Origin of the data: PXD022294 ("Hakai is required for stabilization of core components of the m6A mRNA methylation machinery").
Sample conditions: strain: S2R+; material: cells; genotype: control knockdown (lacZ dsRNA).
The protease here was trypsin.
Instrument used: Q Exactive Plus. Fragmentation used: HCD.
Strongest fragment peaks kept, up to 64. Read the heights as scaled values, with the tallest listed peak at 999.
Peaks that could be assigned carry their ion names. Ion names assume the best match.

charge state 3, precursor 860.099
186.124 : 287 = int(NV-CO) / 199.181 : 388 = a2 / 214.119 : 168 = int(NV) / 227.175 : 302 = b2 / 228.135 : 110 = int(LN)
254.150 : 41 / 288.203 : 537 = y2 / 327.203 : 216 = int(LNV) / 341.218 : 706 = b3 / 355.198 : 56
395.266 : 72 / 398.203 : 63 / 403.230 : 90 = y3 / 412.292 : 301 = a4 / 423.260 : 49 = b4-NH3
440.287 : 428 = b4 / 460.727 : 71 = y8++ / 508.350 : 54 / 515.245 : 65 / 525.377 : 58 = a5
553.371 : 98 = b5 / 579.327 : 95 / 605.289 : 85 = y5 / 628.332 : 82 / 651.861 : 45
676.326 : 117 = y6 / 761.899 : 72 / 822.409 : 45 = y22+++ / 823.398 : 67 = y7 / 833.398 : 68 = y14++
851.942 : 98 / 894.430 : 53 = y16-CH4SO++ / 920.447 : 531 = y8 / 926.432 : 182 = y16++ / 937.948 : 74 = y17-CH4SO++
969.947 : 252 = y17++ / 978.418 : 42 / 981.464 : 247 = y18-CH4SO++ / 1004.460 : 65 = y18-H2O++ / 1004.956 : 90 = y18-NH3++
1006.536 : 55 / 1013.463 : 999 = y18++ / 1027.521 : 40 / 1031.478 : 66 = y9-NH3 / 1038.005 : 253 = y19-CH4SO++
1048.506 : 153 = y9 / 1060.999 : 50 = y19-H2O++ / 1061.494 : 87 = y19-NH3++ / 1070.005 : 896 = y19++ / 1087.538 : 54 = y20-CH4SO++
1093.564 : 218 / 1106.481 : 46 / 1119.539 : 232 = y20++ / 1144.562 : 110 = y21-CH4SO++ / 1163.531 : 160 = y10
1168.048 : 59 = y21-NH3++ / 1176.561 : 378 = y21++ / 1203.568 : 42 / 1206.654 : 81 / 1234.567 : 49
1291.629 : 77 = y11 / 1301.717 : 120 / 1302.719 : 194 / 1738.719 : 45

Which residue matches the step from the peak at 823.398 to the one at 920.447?
The distance between the peaks is 97.049, which fits the residue mass of proline (P), 97.053.

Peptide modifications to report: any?
Yes (oxidation on M11).

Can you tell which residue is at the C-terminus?
R (arginine).

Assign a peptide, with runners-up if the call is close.
1) LLNVISSGENM(+15.99)LKDQPFASDDIR: confident